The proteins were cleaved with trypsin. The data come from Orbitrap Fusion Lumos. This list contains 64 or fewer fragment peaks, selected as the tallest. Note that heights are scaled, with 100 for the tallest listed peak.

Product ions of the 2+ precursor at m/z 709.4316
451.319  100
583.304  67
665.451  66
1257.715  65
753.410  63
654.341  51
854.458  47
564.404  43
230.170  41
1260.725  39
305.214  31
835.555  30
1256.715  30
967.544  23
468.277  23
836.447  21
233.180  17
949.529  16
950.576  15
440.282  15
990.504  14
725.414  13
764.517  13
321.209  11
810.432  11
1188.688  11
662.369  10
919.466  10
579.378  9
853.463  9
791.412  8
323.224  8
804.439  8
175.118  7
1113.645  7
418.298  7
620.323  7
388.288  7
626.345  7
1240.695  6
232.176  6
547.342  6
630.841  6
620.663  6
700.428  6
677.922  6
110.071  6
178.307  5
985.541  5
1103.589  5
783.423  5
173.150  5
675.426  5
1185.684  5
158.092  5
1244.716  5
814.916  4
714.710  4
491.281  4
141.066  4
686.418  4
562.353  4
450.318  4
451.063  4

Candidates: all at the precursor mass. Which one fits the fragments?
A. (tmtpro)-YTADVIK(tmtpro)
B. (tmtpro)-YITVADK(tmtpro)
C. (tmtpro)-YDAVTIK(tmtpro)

Option C. Number of matched b and y ions: 6 for A, 4 for B and 12 for C.

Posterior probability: 0.99
Peak labels: y1 = 451.319, b2 = 583.304, y3 = 665.451, b4 = 753.410, b3 = 654.341, b5 = 854.458, y2 = 564.404, intact tag = 305.214, y5 = 835.555, b6 = 967.544, b1 = 468.277, b5-H2O = 836.447, b6-H2O = 949.529, y6 = 950.576, a1 = 440.282, a4 = 725.414, y4 = 764.517, a3 = 626.345, p-H2O²⁺ = 700.428